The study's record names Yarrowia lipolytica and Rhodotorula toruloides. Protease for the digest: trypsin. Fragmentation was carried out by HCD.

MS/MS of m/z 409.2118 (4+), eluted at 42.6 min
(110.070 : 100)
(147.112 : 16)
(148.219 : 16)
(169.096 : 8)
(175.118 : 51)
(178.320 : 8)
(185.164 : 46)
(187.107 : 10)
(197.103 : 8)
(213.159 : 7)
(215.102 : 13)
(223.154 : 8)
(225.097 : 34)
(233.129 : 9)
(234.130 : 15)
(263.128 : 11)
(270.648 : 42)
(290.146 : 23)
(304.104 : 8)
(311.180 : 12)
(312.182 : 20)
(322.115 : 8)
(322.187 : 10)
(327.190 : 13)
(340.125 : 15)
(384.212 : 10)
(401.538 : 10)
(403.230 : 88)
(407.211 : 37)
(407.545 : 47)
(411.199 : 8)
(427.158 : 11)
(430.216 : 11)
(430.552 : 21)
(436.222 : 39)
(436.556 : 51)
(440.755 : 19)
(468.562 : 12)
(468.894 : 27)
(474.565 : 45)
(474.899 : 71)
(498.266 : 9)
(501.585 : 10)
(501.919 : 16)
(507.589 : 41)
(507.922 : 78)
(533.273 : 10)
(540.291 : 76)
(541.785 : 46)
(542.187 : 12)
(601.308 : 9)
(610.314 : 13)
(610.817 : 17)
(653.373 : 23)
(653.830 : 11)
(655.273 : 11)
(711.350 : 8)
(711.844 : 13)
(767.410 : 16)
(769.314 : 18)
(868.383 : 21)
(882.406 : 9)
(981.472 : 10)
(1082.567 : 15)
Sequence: IVDSHSDLNLHIDR
Conf.: 99%
PTMs: none
Elemental formula: C69H112N22O24
Monoisotopic mass: 1632.8220 Da
Precursor error: -2.4 ppm
Intensity explained: 72%
Neutral mass: 1632.818 Da
Residues whose order the peaks leave open: none
Interpreted peaks:
  110.070 immonium H
  403.230 y3+
  540.291 y4+
  474.899 y12+++ 13C
  175.118 y1+
  436.556 y11+++ 13C
  407.545 y10+++ 13C
  541.785 y9++
  185.164 a2+
  474.565 y12+++
  270.648 y4++
  507.589 y13+++
  436.222 y11+++
  407.211 y10+++
  225.097 int. SH
  290.146 y2+
  653.373 y5+
  440.755 y7++
  610.817 y10++ 13C
  767.410 y6+
  1082.567 y9+
  340.125 int. DSH
  327.190 y5++
  215.102 int. VD
  610.314 y10++
  653.830 y11++
  427.158 int. DSHS
  533.273 y9-NH3++
  187.107 int. VD-CO
  384.212 y6++
  981.472 b9+
  498.266 y8++
  601.308 y10-H2O++
  197.103 int. SH-CO
  322.115 int. DSH-H2O
  711.350 y12++
  213.159 b2+